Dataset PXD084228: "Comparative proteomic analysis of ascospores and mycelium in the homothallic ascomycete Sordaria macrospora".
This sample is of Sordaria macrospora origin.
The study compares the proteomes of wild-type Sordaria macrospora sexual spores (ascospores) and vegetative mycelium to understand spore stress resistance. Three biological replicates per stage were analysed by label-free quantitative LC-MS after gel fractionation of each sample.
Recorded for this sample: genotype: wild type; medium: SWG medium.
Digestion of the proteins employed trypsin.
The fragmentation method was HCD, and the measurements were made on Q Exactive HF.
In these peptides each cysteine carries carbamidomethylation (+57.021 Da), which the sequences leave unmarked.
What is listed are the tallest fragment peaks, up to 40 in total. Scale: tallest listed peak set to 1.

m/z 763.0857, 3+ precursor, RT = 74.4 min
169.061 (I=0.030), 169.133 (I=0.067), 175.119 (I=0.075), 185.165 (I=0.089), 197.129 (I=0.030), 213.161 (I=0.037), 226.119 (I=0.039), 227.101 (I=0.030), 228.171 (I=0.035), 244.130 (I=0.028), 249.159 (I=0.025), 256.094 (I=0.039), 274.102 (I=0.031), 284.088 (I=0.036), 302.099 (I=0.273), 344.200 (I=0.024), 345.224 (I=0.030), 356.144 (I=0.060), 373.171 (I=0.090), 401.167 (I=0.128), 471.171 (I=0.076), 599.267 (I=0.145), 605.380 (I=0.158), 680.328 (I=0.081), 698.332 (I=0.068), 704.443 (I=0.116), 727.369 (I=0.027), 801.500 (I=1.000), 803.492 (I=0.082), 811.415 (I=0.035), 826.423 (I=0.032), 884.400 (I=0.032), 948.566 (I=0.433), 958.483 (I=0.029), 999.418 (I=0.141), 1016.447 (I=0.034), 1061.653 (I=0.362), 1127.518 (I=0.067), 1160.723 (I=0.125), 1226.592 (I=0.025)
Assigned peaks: y1 +R 175.12; y3 +GL 345.22; y5 +FL 605.38; y6 +V 704.44; y7 +P 801.50; y8 +F 948.57; y9 +L 1061.65; y10 +V 1160.72; b3 +(+27.99)-TGD 302.10; b4 +V 401.17; b8 884.40; b9 +D 999.42; b10 +K 1127.52; b11 +V 1226.59; b2-H2O 169.06; b3-H2O 284.09; a3 274.10; a4 373.17; int(PV-CO) 169.13; int(VL-CO) 185.17; int(PV) 197.13; int(VL) 213.16; int(PE) 227.10; int(VK) 228.17; int(DK) 244.13; int(PEE) 356.14; int(PEED) 471.17; int(PEEDK) 599.27; int(PEEDKV) 698.33
Hits:
- (+27.99)-TGDVKPEEDKVLFPVFLGLR (fairly high, 90%)
Elemental formula: C106H167N25O31
Calculated mass: 2286.2260 Da
Precursor error: +4.1 ppm
Explained intensity: 90%
Cleavages seen: 12 of 19
Neutral mass: 2286.235 Da